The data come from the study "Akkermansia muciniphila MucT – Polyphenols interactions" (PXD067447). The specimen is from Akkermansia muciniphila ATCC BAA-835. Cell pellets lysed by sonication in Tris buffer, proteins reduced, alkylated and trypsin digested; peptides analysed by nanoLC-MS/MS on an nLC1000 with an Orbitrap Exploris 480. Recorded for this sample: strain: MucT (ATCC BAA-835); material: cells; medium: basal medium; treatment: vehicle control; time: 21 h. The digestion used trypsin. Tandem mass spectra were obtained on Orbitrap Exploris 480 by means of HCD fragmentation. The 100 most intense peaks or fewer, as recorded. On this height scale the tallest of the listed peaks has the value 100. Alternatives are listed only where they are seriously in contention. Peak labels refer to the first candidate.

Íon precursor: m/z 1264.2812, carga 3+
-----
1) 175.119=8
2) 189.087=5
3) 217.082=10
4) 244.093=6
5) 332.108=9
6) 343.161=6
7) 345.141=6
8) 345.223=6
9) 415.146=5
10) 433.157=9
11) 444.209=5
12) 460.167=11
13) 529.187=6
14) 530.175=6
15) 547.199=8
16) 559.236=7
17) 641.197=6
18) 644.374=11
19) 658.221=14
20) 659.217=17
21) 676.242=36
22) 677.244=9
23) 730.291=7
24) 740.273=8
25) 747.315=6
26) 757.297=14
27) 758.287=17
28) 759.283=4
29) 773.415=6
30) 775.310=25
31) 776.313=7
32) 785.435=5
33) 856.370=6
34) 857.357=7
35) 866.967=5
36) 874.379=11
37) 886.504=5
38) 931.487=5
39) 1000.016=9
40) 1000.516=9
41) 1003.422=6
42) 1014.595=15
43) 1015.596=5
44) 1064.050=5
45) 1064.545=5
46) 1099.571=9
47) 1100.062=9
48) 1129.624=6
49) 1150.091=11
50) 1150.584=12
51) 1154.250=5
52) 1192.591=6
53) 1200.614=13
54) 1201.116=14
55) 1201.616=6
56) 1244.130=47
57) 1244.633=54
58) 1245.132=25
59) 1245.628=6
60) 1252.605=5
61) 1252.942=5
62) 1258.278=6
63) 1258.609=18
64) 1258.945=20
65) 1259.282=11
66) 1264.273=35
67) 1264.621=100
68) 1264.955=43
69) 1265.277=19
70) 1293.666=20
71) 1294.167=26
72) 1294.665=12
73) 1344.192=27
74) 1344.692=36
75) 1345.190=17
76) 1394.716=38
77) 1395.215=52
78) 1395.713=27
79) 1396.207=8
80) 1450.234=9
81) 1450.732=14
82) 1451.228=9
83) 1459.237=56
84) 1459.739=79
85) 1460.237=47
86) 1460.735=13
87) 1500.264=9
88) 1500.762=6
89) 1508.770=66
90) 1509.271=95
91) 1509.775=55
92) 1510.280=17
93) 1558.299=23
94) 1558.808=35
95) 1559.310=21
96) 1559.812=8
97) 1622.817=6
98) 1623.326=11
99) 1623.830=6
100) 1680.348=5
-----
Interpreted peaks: 175.12 = y1, 189.09 = a2, 217.08 = b2, 244.09 = int NE, 332.11 = b3, 343.16 = int NEV, 345.14 = int TNE, 345.22 = y3, 415.15 = b4-H2O, 433.16 = b4, 444.21 = int TNEV, 460.17 = int EDTN, 529.19 = b5-H2O, 530.18 = b5-NH3, 547.20 = b5, 644.37 = y6, 659.22 = b6-NH3, 676.24 = b6, 677.24 = b6 isotope, 747.32 = a7, 757.30 = b7-H2O, 758.29 = b7-NH3, 773.42 = y7, 775.31 = b7, 776.31 = b7 isotope, 785.44 = y15(2+), 856.37 = b8-H2O, 857.36 = b8-NH3, 866.97 = y16(2+), 874.38 = b8, 886.50 = y8, 931.49 = y17(2+), 1000.02 = y18(2+), 1000.52 = y18(2+) isotope, 1003.42 = b9, 1014.60 = y9, 1015.60 = y9 isotope, 1064.05 = y19(2+), 1064.55 = y19(2+) isotope, 1099.57 = y20(2+), 1129.62 = y10, 1150.09 = y21(2+), 1150.58 = y21(2+) isotope, 1200.61 = y22(2+), 1201.12 = y22(2+) isotope, 1201.62 = y22(2+) 2nd isotope, 1244.13 = y23(2+), 1244.63 = y23(2+) isotope, 1245.13 = y23(2+) 2nd isotope, 1245.63 = y23(2+) 3rd isotope, 1258.28 = prec-H2O(3+), 1258.61 = prec-NH3(3+), 1258.95 = prec-NH3(3+) isotope, 1259.28 = prec-NH3(3+) 2nd isotope, 1293.67 = y24(2+), 1294.17 = y24(2+) isotope, 1294.67 = y24(2+) 2nd isotope, 1344.19 = y25(2+), 1344.69 = y25(2+) isotope, 1345.19 = y25(2+) 2nd isotope, 1394.72 = y26(2+), 1395.22 = y26(2+) isotope, 1395.71 = y26(2+) 2nd isotope, 1396.21 = y26(2+) 3rd isotope, 1450.23 = y27-H2O(2+), 1450.73 = y27-H2O(2+) isotope, 1451.23 = y27-H2O(2+) 2nd isotope, 1459.24 = y27(2+), 1459.74 = y27(2+) isotope, 1460.24 = y27(2+) 2nd isotope, 1460.74 = y27(2+) 3rd isotope, 1508.77 = y28(2+), 1509.27 = y28(2+) isotope, 1509.78 = y28(2+) 2nd isotope, 1510.28 = y28(2+) 3rd isotope, 1558.30 = y29(2+), 1558.81 = y29(2+) isotope, 1559.31 = y29(2+) 2nd isotope, 1559.81 = y29(2+) 3rd isotope, 1622.82 = y30(2+), 1623.33 = y30(2+) isotope, 1623.83 = y30(2+) 2nd isotope
Call: SEDTNEVVETTVSTTAQHEYGAAQIDKLEGLEAVR 99%
Modifications: none; Molecular formula: C159H256N44O63; Share of listed intensity explained: 83%; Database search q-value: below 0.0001; From protein: DNA gyrase subunit B (gyrB, B2URM5); Protein positions: 2-36; Taxon: Akkermansia muciniphila; Precursor neutral mass: 3789.822 Da; Residues the ladder does not order: S1-E2, G21-I25, G30-E32, A33-V34